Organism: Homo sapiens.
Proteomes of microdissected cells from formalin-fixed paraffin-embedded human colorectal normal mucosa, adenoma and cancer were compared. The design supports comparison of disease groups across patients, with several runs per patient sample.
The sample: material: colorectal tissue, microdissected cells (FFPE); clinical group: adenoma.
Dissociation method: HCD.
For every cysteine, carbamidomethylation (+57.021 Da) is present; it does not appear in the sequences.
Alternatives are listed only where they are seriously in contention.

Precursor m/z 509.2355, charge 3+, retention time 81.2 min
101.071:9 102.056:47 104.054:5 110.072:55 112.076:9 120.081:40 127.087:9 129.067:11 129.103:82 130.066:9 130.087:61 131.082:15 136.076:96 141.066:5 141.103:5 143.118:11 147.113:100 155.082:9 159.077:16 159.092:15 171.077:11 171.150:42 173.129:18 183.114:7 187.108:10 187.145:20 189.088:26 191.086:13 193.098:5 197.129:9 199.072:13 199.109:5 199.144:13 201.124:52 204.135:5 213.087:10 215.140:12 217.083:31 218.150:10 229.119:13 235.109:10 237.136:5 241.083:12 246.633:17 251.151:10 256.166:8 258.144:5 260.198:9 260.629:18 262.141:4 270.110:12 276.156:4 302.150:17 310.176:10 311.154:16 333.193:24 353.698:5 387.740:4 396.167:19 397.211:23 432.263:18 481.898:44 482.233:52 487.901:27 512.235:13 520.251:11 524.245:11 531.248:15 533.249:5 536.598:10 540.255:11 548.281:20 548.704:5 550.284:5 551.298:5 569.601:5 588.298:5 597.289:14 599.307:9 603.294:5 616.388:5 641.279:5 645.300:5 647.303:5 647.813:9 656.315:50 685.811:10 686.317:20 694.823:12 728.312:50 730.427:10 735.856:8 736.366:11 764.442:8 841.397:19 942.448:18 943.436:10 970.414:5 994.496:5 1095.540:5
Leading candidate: M(+15.99)ADLHTLSEDSYK 99%
Chemical formula: C64H100N16O25S; Matched intensity: 40%; Backbone bonds with an ion: 9 of 12; Taxon: Homo sapiens; Measured neutral mass: 1524.685 Da; Residues the ladder does not order: M1-L4
What each peak is:
  147.113 y1
  136.076 immonium Y
  129.103 y1-H2O
  130.087 y1-NH3
  110.072 immonium H
  728.312 y6
  102.056 immonium E
  487.901 parent-CH4SO(3+)
  397.211 y3
  841.397 y7
  942.448 y8
  531.248 y9-H2O(2+)
  512.235 y4
  191.086 a2
  270.110 b3-CH4SO
  520.251 b5-CH4SO
  540.255 y9(2+)
  310.176 y2
  155.082 b2-CH4SO
  641.279 y5
  645.300 y11-H2O(2+)
  199.109 y3(2+)
  104.054 immonium M